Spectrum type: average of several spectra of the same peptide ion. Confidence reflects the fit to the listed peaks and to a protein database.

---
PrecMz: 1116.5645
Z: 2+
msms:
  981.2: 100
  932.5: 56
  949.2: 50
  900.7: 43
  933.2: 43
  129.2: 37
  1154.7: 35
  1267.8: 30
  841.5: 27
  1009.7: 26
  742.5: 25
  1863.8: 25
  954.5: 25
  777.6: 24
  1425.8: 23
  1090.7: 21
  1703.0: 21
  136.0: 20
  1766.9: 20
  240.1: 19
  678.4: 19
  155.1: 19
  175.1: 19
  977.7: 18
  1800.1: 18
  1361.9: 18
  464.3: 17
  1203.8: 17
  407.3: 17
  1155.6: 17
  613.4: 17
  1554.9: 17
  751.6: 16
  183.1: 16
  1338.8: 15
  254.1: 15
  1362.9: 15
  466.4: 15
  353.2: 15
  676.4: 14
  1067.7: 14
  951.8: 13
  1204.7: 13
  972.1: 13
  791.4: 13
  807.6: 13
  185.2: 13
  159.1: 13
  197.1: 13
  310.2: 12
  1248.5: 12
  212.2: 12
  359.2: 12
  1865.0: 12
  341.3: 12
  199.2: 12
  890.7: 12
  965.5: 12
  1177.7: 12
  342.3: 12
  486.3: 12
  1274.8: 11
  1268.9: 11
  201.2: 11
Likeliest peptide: LTGPPPDESAISLIVEM(ox)GFSR [0.99]
Elemental formula: C98H158N24O33S; Monoisotopic mass: 2231.1144 Da; Intensity explained: 48%; Stretches of unproven order: L1-T2, P5-D7, M17-S20
Matched peaks: [(981.2, "y18²⁺"), (932.5, "y17²⁺"), (1154.7, "y10"), (1267.8, "y11"), (841.5, "y7"), (1009.7, "y19²⁺"), (742.5, "y6"), (1863.8, "y17"), (954.5, "y8"), (1425.8, "y13"), (1766.9, "y16 or b17"), (678.4, "b7"), (175.1, "y1"), (1155.6, "y10+i"), (613.4, "y5"), (1554.9, "y14"), (1338.8, "y12"), (254.1, "b3-H2O"), (466.4, "b5 or y4"), (1067.7, "y9"), (972.1, "y18-H2O²⁺"), (807.6, "b8"), (197.1, "b2-H2O"), (1865.0, "y17+i"), (341.3, "a4"), (965.5, "b10"), (1268.9, "y11+i")]

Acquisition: This one is from Zea mays. Which fragmentation method? HCD. Fragments were measured at unit resolution, so match them within 0.5 m/z.